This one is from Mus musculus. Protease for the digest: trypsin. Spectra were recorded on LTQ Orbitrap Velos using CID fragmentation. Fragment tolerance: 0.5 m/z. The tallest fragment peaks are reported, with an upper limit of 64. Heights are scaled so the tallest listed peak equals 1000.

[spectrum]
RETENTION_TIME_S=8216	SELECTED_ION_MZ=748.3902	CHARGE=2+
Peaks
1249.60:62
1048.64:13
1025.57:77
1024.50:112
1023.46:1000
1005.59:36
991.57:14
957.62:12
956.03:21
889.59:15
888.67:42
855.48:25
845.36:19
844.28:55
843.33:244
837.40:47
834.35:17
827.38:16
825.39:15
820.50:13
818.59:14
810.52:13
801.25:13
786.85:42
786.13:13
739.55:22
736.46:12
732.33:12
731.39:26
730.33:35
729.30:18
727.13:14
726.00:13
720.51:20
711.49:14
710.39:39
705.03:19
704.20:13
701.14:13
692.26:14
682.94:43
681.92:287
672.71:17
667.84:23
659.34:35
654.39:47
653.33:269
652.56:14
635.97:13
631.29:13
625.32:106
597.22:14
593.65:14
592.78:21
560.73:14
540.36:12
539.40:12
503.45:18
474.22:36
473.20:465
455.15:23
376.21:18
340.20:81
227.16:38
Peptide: [TMT6plex]-FYIPSWPELD, 99%
Mods: a TMT 6/10/11-plex tag on the N-terminus; Cleavages seen: 4 of 9; Residues whose order the peaks leave open: F1-I3, P4-S5, P7-E8, L9-D10
Fragment matches:
y4: 473.20
y5: 659.34
y7: 843.33
b3: 653.33
b5: 837.40
b6: 1023.46
b8: 1249.60
y4-H2O: 455.15
b6-H2O: 1005.59
a3: 625.32
parent-H2O(2+): 739.55
y4 M+1: 474.22
b3 M+1: 654.39
y7 M+1: 844.28
b6 M+1: 1024.50